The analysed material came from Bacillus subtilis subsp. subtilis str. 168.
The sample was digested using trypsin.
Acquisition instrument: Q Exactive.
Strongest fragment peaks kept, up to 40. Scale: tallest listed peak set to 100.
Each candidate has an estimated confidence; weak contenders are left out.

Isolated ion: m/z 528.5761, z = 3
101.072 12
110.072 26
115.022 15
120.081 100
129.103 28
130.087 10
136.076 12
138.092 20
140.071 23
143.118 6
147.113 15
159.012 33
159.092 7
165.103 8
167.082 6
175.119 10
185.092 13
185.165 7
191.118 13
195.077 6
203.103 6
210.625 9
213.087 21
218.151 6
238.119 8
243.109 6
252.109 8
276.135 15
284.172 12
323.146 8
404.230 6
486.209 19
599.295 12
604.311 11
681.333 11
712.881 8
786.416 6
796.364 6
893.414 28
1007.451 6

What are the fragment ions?
y1 +K (147.113), y2 +H (284.172), y5 +SYF (681.333), y6 +D (796.364), y7 +P (893.414), y8 +N (1007.451), y1-18 (129.103), y1-17 (130.087), b2-18 (213.087), a2 (203.103), QN internal (243.109), FQ internal (276.135), Q immonium (101.072), H immonium (110.072), F immonium (120.081), Y immonium (136.076)

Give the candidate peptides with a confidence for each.
ETAFQNPDSYFHK, 0.99

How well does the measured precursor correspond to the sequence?
The calculated m/z equals 528.5757; accordingly, the error equals +0.8 ppm.

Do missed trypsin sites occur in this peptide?
None were missed.